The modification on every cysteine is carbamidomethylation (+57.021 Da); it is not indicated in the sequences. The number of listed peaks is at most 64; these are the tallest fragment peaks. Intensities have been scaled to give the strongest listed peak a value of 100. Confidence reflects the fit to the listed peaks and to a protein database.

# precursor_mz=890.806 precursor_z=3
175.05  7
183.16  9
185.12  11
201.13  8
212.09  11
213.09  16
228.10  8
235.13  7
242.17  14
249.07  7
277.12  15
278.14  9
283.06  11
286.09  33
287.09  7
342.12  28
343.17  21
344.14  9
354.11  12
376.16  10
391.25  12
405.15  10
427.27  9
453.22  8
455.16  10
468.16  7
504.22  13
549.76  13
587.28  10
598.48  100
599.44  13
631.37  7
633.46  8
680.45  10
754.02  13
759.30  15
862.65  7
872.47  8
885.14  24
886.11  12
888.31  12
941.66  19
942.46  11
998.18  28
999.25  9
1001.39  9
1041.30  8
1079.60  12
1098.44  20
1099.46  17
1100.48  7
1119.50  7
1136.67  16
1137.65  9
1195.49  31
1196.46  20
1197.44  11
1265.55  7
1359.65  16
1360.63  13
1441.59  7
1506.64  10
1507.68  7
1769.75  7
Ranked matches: {"LGDLNYLIYVFPDR[+10.0083]PK[+8.0142]DEVYSK[+8.0142]": "99%"}
Modified residues: a heavy SILAC label on R14, a heavy SILAC label on K16 and a heavy SILAC label on K22 | Chemical formula: C106[13C]18H186N20[15N]8O36 | Backbone bonds with an ion: 11 of 21 | Protein match: Signal transducer and activator of transcription 5B (STAT5B, P51692) | Residues: 660-681 | Observed mass: 2669.396 Da
Identified fragments:
175.05  7 [none]
183.16  9 [none]
185.12  11 [none]
201.13  8 [none]
212.09  11 [none]
213.09  16 [none]
228.10  8 [none]
235.13  7 [none]
242.17  14 [y2]
249.07  7 [none]
277.12  15 [none]
278.14  9 [none]
283.06  11 [none]
286.09  33 [b3]
287.09  7 [none]
342.12  28 [none]
343.17  21 [none]
344.14  9 [none]
354.11  12 [none]
376.16  10 [none]
391.25  12 [none]
405.15  10 [y3]
427.27  9 [none]
453.22  8 [none]
455.16  10 [none]
468.16  7 [none]
504.22  13 [y4]
549.76  13 [none]
587.28  10 [none]
598.48  100 [none]
599.44  13 [none]
631.37  7 [none]
633.46  8 [y5]
680.45  10 [y11²⁺]
754.02  13 [y12²⁺]
759.30  15 [none]
862.65  7 [none]
872.47  8 [none]
885.14  24 [none]
886.11  12 [none]
888.31  12 [none]
941.66  19 [y15²⁺]
942.46  11 [none]
998.18  28 [y16²⁺]
999.25  9 [none]
1001.39  9 [none]
1041.30  8 [none]
1079.60  12 [y17²⁺]
1098.44  20 [none]
1099.46  17 [none]
1100.48  7 [none]
1119.50  7 [none]
1136.67  16 [y18²⁺]
1137.65  9 [none]
1195.49  31 [none]
1196.46  20 [none]
1197.44  11 [none]
1265.55  7 [none]
1359.65  16 [y11]
1360.63  13 [y11 M+1]
1441.59  7 [none]
1506.64  10 [y12]
1507.68  7 [y12 M+1]
1769.75  7 [b15-NH3]

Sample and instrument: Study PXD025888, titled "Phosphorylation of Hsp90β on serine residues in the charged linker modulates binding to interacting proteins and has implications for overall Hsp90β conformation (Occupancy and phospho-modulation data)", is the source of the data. Taxon: Homo sapiens. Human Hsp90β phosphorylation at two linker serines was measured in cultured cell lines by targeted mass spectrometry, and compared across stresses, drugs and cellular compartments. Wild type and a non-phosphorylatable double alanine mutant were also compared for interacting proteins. Mass spectrometer: Orbitrap Fusion. Expect fragment mass errors of up to 0.5 m/z.